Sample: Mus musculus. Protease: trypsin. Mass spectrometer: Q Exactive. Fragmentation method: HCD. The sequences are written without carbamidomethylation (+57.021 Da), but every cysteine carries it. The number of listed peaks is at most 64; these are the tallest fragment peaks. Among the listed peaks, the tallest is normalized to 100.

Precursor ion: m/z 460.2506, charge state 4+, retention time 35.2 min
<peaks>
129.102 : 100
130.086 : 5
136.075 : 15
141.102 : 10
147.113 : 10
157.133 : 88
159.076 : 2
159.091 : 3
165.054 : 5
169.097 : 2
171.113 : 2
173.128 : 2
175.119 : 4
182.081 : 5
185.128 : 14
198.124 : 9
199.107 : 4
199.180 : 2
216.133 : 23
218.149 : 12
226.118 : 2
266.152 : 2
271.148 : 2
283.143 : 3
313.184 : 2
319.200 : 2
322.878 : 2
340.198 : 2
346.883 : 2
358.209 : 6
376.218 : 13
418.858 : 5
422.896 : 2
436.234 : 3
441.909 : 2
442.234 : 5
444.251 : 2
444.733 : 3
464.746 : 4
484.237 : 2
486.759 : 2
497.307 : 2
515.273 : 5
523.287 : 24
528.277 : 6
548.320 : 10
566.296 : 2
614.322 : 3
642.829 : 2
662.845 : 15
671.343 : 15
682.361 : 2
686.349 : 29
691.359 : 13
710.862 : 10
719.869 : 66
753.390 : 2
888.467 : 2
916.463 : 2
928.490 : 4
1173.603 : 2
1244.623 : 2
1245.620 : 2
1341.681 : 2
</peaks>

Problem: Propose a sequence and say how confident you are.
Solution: AISKPPAGSTK(gg)YFGTAK 99%

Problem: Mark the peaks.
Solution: 129.102 = y1-H2O | 130.086 = y1-NH3 | 136.075 = immonium Y | 141.102 = internal PA-CO | 147.113 = y1 | 157.133 = a2 | 159.076 = internal GT | 169.097 = internal PA | 185.128 = b2 | 198.124 = internal SK-H2O | 216.133 = internal SK | 218.149 = y2 | 226.118 = internal PAG | 266.152 = internal PPA | 313.184 = internal SKP | 319.200 = y3 | 358.209 = y4-H2O | 376.218 = y4 | 464.746 = y7^2+ | 497.307 = b5 | 515.273 = y8^2+ | 523.287 = y5 | 671.343 = y12^2+ | 686.349 = y6 | 710.862 = y13-H2O^2+ | 719.869 = y13^2+ | 928.490 = y7 | 1244.623 = y11 | 1245.620 = y11 M+1 | 1341.681 = y12

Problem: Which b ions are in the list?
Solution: b2 and b5.

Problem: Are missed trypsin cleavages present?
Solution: None present.

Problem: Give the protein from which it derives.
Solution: Proto-oncogene vav (Vav1, P27870), residues 772 to 788.

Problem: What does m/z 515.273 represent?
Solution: m/z 515.273 = y8^2+; the last 8 residues (TKYFGTAK), charge 2+.